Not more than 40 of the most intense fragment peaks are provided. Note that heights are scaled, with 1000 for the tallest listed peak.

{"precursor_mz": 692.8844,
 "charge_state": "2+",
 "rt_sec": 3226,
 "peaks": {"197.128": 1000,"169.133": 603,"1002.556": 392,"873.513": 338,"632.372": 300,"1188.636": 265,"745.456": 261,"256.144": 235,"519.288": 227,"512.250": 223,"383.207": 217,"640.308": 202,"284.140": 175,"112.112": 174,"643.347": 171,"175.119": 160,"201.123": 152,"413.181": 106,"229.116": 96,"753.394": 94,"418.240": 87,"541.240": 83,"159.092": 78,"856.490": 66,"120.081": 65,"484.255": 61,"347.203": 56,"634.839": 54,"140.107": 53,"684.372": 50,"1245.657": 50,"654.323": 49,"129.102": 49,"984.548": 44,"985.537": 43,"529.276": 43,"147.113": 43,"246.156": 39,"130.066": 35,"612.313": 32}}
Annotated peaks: 197.128 b2, 169.133 a2, 1002.556 y9, 873.513 y8, 632.372 y6, 1188.636 y10, 745.456 y7, 519.288 y5, 512.250 b4, 383.207 b3, 640.308 b5, 112.112 a1, 175.119 y1, 753.394 b6, 418.240 y4, 159.092 imm. W, 856.490 y8-17, 484.255 a4, 347.203 y3, 140.107 b1, 684.372 parent-17^2+, 1245.657 y11, 984.548 y9-18, 985.537 y9-17, 246.156 y2, 612.313 a5
Match: [+26.0157]-IGWEQLLTATAR (90%)
Modifications: an acetaldehyde adduct on the N-terminus
Theoretical neutral mass: 1383.7510 Da
Mass error: +2.3 ppm
Explained intensity: 79%
Backbone bonds with an ion: 11 of 11
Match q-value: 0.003
Neutral mass: 1383.754 Da

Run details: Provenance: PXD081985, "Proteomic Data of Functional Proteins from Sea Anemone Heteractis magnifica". Enzymatic digestion was performed using trypsin. Instrument: Q Exactive; fragmentation: HCD.